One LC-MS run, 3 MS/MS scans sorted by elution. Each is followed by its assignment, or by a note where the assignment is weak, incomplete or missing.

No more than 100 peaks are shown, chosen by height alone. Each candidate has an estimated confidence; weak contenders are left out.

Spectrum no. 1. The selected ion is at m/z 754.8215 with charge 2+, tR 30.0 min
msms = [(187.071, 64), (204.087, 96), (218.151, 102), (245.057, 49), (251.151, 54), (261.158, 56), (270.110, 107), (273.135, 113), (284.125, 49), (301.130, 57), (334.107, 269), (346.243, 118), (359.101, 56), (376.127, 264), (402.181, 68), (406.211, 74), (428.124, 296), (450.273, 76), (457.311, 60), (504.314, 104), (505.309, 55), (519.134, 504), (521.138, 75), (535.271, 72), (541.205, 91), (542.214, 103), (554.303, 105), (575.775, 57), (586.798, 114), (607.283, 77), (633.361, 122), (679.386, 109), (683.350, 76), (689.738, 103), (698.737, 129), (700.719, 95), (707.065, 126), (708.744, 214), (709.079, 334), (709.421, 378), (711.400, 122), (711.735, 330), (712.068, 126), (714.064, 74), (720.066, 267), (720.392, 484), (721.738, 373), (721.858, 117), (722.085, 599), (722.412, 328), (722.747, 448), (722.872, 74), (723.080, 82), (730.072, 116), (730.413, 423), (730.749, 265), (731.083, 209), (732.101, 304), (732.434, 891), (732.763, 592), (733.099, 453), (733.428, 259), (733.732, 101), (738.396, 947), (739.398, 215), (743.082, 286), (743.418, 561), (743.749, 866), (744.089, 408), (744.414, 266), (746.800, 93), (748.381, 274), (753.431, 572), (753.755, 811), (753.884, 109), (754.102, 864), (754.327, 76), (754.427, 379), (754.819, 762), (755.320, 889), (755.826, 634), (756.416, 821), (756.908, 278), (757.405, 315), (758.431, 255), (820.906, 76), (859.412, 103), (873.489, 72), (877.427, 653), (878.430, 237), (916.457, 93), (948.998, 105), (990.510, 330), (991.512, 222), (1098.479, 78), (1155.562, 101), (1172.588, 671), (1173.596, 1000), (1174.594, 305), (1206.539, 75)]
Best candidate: C(+39.99)TNC(+57.02)LEDESAKAK, toss-up
Precursor neutral mass: 1507.628 Da
Assignments:
y2 218.151
b2 245.057
y3 346.243
b3 359.101
y5 504.314
b4 519.134
y10^2+ 575.775
y6 633.361
y7 748.381
prec^2+ 754.819
prec^2+ isotope 755.320
prec^2+ 2nd isotope 755.826
y8-18 859.412
y8 877.427
y8 isotope 878.430
y9 990.510
y9 isotope 991.512

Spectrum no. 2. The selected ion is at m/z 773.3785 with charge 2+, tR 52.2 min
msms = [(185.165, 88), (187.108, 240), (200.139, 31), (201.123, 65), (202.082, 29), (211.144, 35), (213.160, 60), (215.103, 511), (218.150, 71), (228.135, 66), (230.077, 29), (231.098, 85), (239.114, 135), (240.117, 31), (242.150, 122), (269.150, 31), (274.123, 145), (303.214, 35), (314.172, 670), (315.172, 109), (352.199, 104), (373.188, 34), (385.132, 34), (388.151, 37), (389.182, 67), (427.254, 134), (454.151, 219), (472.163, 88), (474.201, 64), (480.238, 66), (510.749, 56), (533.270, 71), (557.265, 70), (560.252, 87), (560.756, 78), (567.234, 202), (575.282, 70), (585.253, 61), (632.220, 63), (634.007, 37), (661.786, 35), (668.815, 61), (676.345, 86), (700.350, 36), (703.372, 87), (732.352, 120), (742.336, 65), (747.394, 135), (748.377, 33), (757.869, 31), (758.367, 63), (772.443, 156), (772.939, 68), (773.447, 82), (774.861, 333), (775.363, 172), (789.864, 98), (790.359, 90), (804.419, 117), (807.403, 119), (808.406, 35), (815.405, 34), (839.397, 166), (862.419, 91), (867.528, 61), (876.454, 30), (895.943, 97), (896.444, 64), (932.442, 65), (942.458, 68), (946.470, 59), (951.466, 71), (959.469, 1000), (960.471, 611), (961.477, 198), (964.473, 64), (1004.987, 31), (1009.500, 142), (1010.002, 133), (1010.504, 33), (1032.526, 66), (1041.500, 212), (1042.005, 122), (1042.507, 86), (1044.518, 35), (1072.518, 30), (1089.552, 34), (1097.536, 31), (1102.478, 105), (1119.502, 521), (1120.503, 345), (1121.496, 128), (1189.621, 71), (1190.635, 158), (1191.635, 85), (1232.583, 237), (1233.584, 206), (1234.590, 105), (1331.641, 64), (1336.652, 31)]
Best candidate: DVVIC(+57.02)PDASLE(+14.02)DAK, likely; else DVVIC(+57.02)PDASLED(+14.02)AK, long shot
Protein: Parkinson disease protein 7 (PARK7, Q99497)
Position in protein: 49-62
Precursor neutral mass: 1544.742 Da
Assignments under the best match:
internal-VI-28 185.165
a2 187.108
y2-18 200.139
y2-17 201.123
internal-VI 213.160
b2 215.103
y2 218.150
internal-IC(+57.02) 274.123
b3 314.172
b3 isotope 315.172
internal-VIC(+57.02) 373.188
b4 427.254
y9^2+ 480.238
y10^2+ 560.252
y10^2+ isotope 560.756
y6 676.345
y7 747.394
y8 862.419
y9 959.469
y9 isotope 960.471
y9 2nd isotope 961.477
y10-17 1102.478
y10 1119.502
y10 isotope 1120.503
y11 1232.583
y11 isotope 1233.584
y11 2nd isotope 1234.590
y12 1331.641

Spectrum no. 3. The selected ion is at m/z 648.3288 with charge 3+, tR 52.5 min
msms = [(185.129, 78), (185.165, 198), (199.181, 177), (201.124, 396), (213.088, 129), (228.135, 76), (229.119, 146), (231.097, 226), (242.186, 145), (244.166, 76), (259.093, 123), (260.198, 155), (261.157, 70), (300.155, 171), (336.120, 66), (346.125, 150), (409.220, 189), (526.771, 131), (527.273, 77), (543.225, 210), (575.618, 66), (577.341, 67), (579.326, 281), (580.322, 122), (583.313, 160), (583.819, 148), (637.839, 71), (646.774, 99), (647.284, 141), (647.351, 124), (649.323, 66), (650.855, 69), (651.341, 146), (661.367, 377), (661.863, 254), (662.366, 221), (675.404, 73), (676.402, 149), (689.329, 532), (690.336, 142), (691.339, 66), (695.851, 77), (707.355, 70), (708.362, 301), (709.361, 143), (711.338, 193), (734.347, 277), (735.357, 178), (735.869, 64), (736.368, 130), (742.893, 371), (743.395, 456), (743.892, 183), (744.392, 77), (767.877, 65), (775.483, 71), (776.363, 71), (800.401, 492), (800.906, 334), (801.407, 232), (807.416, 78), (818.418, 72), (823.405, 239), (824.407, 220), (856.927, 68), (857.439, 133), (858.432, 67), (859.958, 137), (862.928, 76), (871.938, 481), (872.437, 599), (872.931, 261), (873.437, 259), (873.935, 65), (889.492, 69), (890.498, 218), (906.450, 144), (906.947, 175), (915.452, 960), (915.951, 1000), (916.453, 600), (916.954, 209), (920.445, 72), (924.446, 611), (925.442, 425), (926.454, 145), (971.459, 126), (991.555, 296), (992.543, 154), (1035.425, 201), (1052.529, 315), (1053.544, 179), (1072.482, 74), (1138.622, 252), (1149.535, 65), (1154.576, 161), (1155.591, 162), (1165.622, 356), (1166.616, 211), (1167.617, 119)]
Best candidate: LSE(+14.02)DYGVLKTDEGIAYR, likely; else LSED(+14.02)YGVLKTDEGIAYR, long shot
Protein: Peroxiredoxin-2 (PRDX2, P32119)
Position in protein: 111-127
Precursor neutral mass: 1941.965 Da
Assignments under the best match:
internal-IA 185.129
b2 201.124
internal-SE(+14.02)-18 213.088
internal-SE(+14.02) 231.097
internal-LK 242.186
internal-E(+14.02)D 259.093
internal-EGI 300.155
internal-DYG 336.120
internal-SE(+14.02)D 346.125
y3 409.220
y9^2+ 526.771
y9^2+ isotope 527.273
y5 579.326
y10^2+ 583.313
y10^2+ isotope 583.819
y12^2+ 661.367
y12^2+ isotope 661.863
y12^2+ 2nd isotope 662.366
y6 708.362
y6 isotope 709.361
b13^2+ 711.338
y13^2+ 742.893
y13^2+ isotope 743.395
y13^2+ 2nd isotope 743.892
y13^2+ 3rd isotope 744.392
b14^2+ 767.877
y14^2+ 800.401
y14^2+ isotope 800.906
y14^2+ 2nd isotope 801.407
y7 823.405
y7 isotope 824.407
y15-18^2+ 862.928
y15^2+ 871.938
y15^2+ isotope 872.437
y15^2+ 2nd isotope 872.931
y15^2+ 3rd isotope 873.437
y8-18 906.450
y16-17^2+ 906.947
y16^2+ 915.452
y16^2+ isotope 915.951
y16^2+ 2nd isotope 916.453
y16^2+ 3rd isotope 916.954
y8 924.446
y8 isotope 925.442
y8 2nd isotope 926.454
y9 1052.529
y10 1165.622
y10 isotope 1166.616
y10 2nd isotope 1167.617

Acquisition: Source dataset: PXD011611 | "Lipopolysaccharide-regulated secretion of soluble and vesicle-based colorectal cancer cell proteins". Source species: Homo sapiens. Conditions of this sample: health: colorectal cancer. Digestion: trypsin. Fragment spectra were generated by HCD and measured on Q Exactive.